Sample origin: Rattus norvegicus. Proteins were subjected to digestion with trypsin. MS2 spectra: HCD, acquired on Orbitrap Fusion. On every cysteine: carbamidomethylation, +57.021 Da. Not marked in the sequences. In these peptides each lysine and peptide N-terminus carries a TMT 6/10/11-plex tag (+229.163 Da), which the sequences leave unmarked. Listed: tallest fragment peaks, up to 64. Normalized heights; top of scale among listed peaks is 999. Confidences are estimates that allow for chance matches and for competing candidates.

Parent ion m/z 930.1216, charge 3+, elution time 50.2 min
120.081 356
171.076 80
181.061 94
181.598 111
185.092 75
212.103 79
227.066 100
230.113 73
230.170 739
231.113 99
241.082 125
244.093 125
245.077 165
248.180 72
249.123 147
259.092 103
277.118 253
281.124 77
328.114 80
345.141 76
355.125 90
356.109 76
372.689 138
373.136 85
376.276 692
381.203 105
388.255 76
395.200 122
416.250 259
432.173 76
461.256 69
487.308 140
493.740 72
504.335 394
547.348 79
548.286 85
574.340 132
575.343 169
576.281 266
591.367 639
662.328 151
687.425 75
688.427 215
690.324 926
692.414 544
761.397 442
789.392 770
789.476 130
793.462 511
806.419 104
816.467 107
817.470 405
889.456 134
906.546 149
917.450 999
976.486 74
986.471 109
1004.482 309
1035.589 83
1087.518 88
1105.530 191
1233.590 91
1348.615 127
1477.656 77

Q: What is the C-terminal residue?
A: K, that is, lysine.

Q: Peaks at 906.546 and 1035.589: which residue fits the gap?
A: Gap of 129.043 observed, consistent with residue mass 129.043 for glutamate (E).

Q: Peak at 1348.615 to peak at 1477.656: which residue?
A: Subtraction gives 129.041, which matches the residue mass of glutamate (E) (129.043).

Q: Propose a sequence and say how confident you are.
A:
#1 WCNVQSTQDEFEELTTSQK, probability 0.99

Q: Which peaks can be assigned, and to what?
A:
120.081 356 imm F
171.076 80 unknown
181.061 94 unknown
181.598 111 unknown
185.092 75 unknown
212.103 79 internal TQ-18
227.066 100 internal DE-18
230.113 73 internal TQ
230.170 739 tag ion
231.113 99 unknown
241.082 125 internal EE-18
244.093 125 internal QD
245.077 165 internal DE
248.180 72 unknown
249.123 147 internal EF-28
259.092 103 internal EE
277.118 253 internal EF
281.124 77 unknown
328.114 80 unknown
345.141 76 internal TQD
355.125 90 internal QDE-18
356.109 76 unknown
372.689 138 unknown
373.136 85 internal QDE
376.276 692 y1
381.203 105 unknown
388.255 76 a1
395.200 122 unknown
416.250 259 b1
432.173 76 internal STQD
461.256 69 unknown
487.308 140 y2-17
493.740 72 unknown
504.335 394 y2
547.348 79 unknown
548.286 85 a2
574.340 132 y3-17
575.343 169 unknown
576.281 266 b2
591.367 639 y3
662.328 151 a3
687.425 75 unknown
688.427 215 unknown
690.324 926 b3
692.414 544 y4
761.397 442 a4
789.392 770 b4
789.476 130 unknown
793.462 511 y5
806.419 104 unknown
816.467 107 unknown
817.470 405 unknown
889.456 134 a5
906.546 149 y6
917.450 999 b5
976.486 74 a6
986.471 109 b6-18
1004.482 309 b6
1035.589 83 y7
1087.518 88 b7-18
1105.530 191 b7
1233.590 91 b8
1348.615 127 b9
1477.656 77 b10

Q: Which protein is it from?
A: Deoxycytidine kinase (Dck, P48769), residues 58 to 76.

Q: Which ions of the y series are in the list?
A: y1, y2, y3, y4, y5, y6 and y7.

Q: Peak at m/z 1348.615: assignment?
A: The annotation at m/z 1348.615 is b9, which stands for the first 9 residues (WCNVQSTQD), charge 1+.